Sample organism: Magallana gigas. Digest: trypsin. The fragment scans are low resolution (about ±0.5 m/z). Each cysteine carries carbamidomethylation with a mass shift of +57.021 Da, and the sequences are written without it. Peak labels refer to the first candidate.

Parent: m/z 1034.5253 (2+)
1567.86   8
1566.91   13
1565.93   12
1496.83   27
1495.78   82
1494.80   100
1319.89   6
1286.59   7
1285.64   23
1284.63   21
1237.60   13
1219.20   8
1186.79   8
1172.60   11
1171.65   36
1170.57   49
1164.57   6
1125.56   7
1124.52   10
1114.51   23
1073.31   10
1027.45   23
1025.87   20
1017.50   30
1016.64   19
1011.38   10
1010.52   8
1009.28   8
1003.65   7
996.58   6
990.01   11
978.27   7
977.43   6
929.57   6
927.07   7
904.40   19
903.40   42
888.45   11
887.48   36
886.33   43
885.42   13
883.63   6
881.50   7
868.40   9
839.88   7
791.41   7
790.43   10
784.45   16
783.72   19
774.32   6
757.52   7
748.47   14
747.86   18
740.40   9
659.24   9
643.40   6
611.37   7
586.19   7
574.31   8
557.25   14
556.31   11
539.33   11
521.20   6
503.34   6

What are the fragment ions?
503.34 b5+ | 556.31 b6-H2O+ | 557.25 b6-NH3+ | 574.31 b6+ | 611.37 y5+ | 643.40 a7+ | 740.40 y6+ | 747.86 y13++ | 783.72 y14++ | 784.45 b8+ | 839.88 y15++ | 881.50 b9-NH3+ | 883.63 y16++ | 887.48 y7+ | 888.45 y7+ isotope | 927.07 y17++ | 1025.87 parent-H2O++ | 1164.57 b12-NH3+ | 1170.57 y10+ | 1171.65 y10+ isotope | 1284.63 y11+ | 1494.80 y13+ | 1495.78 y13+ isotope | 1565.93 y14+

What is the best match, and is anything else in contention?
NTSSLAPINPSVFEHDLAR, probability 0.99